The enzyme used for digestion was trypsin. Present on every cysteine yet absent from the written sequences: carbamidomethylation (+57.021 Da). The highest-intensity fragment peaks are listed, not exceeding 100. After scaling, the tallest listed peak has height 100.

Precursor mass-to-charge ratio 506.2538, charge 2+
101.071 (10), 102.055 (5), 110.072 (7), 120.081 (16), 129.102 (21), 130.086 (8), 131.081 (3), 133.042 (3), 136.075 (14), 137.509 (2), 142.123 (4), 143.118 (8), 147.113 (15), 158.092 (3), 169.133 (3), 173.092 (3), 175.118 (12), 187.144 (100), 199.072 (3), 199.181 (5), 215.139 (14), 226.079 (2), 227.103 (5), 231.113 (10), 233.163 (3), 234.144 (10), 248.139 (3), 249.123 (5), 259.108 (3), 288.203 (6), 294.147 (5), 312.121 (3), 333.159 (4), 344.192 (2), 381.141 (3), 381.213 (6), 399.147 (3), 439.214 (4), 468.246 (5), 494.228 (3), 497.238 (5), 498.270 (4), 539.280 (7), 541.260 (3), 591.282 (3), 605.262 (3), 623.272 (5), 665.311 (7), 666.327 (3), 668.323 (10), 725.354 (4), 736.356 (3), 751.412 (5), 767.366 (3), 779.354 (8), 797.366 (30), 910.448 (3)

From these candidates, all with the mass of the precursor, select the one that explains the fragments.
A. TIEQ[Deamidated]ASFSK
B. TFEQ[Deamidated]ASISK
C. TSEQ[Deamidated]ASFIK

(A)

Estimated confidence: 99%
Peaks accounted for:
- 147.113: y1
- 234.144: y2
- 381.213: y3
- 468.246: y4
- 539.280: y5
- 668.323: y6
- 797.366: y7
- 910.448: y8
- 215.139: b2
- 129.102: y1-H2O
- 130.086: y1-NH3
- 779.354: y7-H2O
- 187.144: a2
- 102.055: E immonium
- 120.081: F immonium